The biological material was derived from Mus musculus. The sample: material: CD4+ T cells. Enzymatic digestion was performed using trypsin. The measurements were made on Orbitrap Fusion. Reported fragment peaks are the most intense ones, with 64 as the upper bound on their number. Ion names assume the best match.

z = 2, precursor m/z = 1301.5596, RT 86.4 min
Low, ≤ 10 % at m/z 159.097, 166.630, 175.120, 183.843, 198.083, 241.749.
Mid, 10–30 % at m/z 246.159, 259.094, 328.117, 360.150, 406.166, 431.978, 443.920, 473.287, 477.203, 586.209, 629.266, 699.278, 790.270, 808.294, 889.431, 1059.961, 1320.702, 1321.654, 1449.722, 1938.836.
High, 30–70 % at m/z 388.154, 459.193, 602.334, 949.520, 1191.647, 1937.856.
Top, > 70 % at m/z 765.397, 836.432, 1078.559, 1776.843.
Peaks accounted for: 175.120 is y1 +R, 246.159 is y2 +A, 473.287 is y4 +QV, 602.334 is y5 +E, 765.397 is y6 +Y, 836.432 is y7 +A, 949.520 is y8 +L, 1078.559 is y9 +E, 1191.647 is y10 +I, 1320.702 is y11 +E, 1449.722 is y12 +E, 1776.843 is y15 +PDD, 1937.856 is y16 +C[+58.0055], 259.094 is b2 +EE, 406.166 is b3 +F, 477.203 is b4 +A, 388.154 is b3-H2O, 459.193 is b4-H2O, 808.294 is b7-H2O, 328.117 is int(PDD)
Shortlist:
- EEFASTC[+58.0055]PDDEEIELAYEQVAR (99%)
Protein: Chloride intracellular channel protein 1 (Clic1, Q9Z1Q5) | Organism: Mus musculus